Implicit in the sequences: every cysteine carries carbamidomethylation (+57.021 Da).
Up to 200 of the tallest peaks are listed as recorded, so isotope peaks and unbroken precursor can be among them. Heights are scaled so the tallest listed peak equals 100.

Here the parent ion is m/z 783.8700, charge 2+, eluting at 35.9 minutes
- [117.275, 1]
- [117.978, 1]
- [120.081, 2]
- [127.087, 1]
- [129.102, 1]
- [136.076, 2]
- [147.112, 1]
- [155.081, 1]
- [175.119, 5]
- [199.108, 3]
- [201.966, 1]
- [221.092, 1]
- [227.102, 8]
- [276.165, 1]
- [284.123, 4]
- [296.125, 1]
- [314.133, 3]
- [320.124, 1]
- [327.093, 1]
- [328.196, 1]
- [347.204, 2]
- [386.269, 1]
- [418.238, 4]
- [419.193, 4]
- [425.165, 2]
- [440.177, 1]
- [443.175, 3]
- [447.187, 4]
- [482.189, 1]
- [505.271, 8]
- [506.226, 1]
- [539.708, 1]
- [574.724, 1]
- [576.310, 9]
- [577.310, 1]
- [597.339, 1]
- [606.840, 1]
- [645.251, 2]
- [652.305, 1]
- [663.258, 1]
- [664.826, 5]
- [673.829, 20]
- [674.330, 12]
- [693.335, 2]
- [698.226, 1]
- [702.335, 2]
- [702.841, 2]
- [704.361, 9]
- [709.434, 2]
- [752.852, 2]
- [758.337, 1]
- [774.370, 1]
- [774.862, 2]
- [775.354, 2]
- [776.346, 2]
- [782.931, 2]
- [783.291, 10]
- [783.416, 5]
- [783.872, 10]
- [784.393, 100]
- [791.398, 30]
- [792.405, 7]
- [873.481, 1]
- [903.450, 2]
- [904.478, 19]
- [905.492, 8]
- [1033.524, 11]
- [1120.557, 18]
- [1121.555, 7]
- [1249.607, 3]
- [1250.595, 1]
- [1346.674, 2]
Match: YGPESELSQASAATR
Estimated confidence: confident, 99%
Could also be: nothing close
Elemental formula: C65H103N19O26
Precursor error: -4.3 ppm
Intensity explained: 60%
Backbone bonds with an ion: 14 of 14
From protein: RNA-binding protein 4B (RBM4B, Q9BQ04)
Species: Homo sapiens
Measured neutral mass: 1565.725 Da
Order not shown by the fragments: none
Peaks accounted for:
y8: 791.398
y13(2+): 673.829
y9: 904.478
y11: 1120.557
y13(2+) 13C: 674.330
y10: 1033.524
precursor(2+): 783.872
y6: 576.310
y7: 704.361
internal-PE: 227.102
y5: 505.271
y11 13C: 1121.555
y8 13C: 792.405
y13-18(2+): 664.826
y1: 175.119
b4: 447.187
internal-GPE: 284.123
a4: 419.193
y4: 418.238
internal-PESE: 443.175
internal-PES: 314.133
internal-PE-28: 199.108
y12: 1249.607
imm. Y: 136.076
y13: 1346.674
y14(2+): 702.335
precursor-17(2+): 775.354
b7: 776.346
y14(2+) 13C: 702.841
precursor-18(2+): 774.862
y14-18(2+): 693.335
y3: 347.204
b6-18: 645.251
b7-18: 758.337
internal-GP: 155.081
y2: 276.165
y8-17: 774.370
b6: 663.258
y6 13C: 577.310
b2: 221.092
internal-PES-18: 296.125
internal-GP-28: 127.087

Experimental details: The sample is from Homo sapiens. Dissociation method: HCD.